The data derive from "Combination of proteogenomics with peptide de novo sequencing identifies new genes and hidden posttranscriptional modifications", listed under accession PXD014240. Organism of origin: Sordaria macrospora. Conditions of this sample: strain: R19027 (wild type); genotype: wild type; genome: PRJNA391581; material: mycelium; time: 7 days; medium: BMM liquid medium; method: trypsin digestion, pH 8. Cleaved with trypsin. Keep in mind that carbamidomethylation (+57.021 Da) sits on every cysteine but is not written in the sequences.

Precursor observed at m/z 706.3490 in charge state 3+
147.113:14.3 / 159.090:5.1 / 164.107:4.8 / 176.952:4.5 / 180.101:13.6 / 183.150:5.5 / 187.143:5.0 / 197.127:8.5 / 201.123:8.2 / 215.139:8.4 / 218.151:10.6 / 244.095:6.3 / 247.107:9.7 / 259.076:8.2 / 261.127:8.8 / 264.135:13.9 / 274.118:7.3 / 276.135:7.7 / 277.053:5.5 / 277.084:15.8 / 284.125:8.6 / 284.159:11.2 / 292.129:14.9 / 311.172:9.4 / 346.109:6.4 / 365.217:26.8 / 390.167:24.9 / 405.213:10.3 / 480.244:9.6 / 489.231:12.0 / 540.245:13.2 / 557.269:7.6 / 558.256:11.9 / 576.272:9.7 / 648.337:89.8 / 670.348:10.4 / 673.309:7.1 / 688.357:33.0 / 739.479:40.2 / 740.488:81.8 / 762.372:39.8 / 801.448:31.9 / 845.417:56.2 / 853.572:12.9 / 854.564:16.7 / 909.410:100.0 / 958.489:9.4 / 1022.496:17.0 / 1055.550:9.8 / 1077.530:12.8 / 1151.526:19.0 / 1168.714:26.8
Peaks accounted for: y1 (147.11); y2 (218.15); y3 (365.22); y4 (480.24); y6 (648.34); y7 (762.37); y8 (909.41); y9 (1022.50); y10++ (576.27); b2 (292.13); b3 (405.21); y2-NH3 (201.12); y8-CH4SO (845.42); b2-H2O (274.12); b4-NH3 (489.23); b7-H2O (801.45); b9-H2O (1077.53); a2 (264.14); internal-IT-CO (187.14); internal-IT-H2O (197.13); internal-IT (215.14); internal-M[Oxidation]E-H2O (259.08); internal-LM[Oxidation] (261.13); internal-M[Oxidation]E (277.08); internal-PAD (284.13); internal-LM[Oxidation]E (390.17)
Best hit: QYITSILM[Oxidation]EIM[Oxidation]NPADFAK, 99%
Modifications: oxidation on M8 and oxidation on M11 | Matched intensity: 60% | Cleavages seen: 11 of 17 | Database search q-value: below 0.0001 | Protein match: Vacuolar protein sorting-associated protein 8 central domain-containing protein (SMACR_05807, A0A8S8ZKA2) | Position in protein: 972-989 | Taxon: Sordaria macrospora